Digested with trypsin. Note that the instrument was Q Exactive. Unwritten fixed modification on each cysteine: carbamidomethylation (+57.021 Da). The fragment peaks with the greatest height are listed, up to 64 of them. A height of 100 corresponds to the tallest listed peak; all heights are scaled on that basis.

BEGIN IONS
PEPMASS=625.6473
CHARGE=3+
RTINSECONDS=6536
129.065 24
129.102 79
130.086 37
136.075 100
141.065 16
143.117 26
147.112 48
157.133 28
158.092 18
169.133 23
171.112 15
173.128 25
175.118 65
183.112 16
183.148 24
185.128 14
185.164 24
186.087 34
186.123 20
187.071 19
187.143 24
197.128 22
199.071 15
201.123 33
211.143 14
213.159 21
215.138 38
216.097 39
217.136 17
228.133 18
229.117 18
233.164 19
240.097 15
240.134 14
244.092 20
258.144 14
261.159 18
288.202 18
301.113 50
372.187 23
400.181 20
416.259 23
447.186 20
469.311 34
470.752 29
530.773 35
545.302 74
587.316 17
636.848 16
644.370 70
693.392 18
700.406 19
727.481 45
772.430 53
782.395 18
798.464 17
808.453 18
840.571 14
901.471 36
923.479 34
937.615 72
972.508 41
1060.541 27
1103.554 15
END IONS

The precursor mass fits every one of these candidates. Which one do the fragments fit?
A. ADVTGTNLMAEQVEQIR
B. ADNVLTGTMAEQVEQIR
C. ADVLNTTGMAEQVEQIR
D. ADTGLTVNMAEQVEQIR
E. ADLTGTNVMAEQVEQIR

B (ADNVLTGTMAEQVEQIR). Counting the matched b and y ions gives 10 for A, 12 for B, 10 for C, 10 for D and 10 for E.

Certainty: 0.99
Peak annotations: y1 (175.118), y2 (288.202), y3 (416.259), y4 (545.302), y5 (644.370), y6 (772.430), y7 (901.471), y8 (972.508), y9 (1103.554), b2 (187.071), b3 (301.113), b4 (400.181), y1-NH3 (158.092), a4 (372.187)